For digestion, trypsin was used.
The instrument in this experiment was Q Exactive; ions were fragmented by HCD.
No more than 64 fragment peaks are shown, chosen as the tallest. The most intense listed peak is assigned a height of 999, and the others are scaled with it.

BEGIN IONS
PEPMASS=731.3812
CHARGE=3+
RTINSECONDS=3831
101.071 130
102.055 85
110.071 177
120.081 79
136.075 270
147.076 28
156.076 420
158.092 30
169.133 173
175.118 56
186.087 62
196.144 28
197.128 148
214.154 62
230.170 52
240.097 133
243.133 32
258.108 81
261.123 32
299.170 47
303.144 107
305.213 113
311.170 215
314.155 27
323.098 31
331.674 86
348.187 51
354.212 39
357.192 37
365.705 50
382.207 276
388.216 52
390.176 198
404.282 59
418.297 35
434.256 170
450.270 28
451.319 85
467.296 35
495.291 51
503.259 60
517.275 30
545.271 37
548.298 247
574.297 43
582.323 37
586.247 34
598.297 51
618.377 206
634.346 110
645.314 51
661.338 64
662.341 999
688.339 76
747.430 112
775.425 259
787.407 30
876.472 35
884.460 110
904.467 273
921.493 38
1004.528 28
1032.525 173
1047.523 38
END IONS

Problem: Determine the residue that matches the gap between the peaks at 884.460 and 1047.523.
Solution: The spacing comes out at 163.063. That corresponds to tyrosine (Y), residue mass 163.063.

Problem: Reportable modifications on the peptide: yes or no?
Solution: Yes, specifically a TMTpro tag on the N-terminus.

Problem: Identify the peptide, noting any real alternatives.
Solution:
* (tmtpro)-ENNIEQIYPVNAISFH: confident

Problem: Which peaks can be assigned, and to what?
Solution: 662.341 is b3, 156.076 is y1, 382.207 is internal-PVNA, 904.467 is b5, 136.075 is immonium Y, 775.425 is b4, 548.298 is b2, 311.170 is internal-PVN, 390.176 is y3, 110.071 is immonium H, 1032.525 is b6, 169.133 is internal-PV-CO, 434.256 is b1, 197.128 is internal-PV, 240.097 is internal-EQ-H2O, 101.071 is immonium Q, 305.213 is intact tag, 747.430 is a4, 884.460 is y8, 634.346 is a3, 303.144 is y2, 102.055 is immonium E, 258.108 is internal-EQ, 120.081 is immonium F, 688.339 is y6, 186.087 is internal-NA, 503.259 is y4, 495.291 is internal-PVNAI, 645.314 is b3-NH3, 299.170 is internal-NAI, 574.297 is y5, 1047.523 is y9, 582.323 is internal-PVNAIS, 876.472 is a5, 243.133 is internal-IE, 261.123 is internal-YP, 787.407 is y7, 158.092 is internal-NA-CO, 1004.528 is a6